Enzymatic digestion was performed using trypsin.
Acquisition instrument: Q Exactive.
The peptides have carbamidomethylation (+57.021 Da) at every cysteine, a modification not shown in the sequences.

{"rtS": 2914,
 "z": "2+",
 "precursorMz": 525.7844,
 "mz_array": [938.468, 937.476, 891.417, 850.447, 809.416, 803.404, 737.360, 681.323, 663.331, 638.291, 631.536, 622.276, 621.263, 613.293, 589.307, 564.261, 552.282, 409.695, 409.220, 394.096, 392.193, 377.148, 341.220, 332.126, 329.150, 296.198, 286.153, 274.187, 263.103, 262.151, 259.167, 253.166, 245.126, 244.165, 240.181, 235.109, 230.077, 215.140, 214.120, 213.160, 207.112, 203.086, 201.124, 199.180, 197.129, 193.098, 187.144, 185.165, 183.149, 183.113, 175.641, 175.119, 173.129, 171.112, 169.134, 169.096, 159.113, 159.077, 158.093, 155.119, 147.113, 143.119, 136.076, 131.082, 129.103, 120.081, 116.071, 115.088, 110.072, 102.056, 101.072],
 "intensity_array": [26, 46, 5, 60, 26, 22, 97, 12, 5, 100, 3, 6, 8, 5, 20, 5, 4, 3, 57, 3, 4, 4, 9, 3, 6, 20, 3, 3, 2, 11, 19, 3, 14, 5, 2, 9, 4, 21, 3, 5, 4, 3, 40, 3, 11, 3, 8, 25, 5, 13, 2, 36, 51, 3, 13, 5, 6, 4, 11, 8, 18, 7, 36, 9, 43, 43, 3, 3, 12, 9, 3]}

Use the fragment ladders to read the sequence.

Taking the precursor at m/z 525.7844 with its charge of 2+, we get a neutral mass of 1049.554 Da.

y series, read from the C-terminus, starting from water plus a proton (19.018):
y1 175.119: +156.101 = R
y2 262.151: +87.032 = S
y3 409.220: +147.069 = F
y5 638.291: +229.071 = a gap consistent with D + N
y6 737.360: +99.069 = V
y7 850.447: +113.087 = L/I
y8 937.476: +87.029 = S
Taking the last y ion from MH+ leaves 113.09 = L/I

That gives LSLV(229.071 Da)FSR; these steps do not settle the rest. Mass does not tell L from I, so L stands for either.

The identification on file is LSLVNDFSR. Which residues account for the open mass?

229.071: ND, 229.070 by calculation
Its calculated mass is 1049.551 Da, and the precursor gives 1049.554.

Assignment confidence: probable, 85%
Other possibilities: ISLVNDFSR (unlikely, 15%)
Peak annotations under the best match: y1 175.119, y2 262.151, y3 409.220, y5 638.291, y6 737.360, y7 850.447, y8 937.476, b2 201.124, y1-NH3 158.093, y2-NH3 245.126, y3-NH3 392.193, y5-NH3 621.263, b2-H2O 183.113, b3-H2O 296.198, a2 173.129, int LV-CO 185.165, int FS-CO 207.112, int LV 213.160, int VN 214.120, int ND 230.077, int FS 235.109, int DF 263.103, int NDF 377.148, imm. F 120.081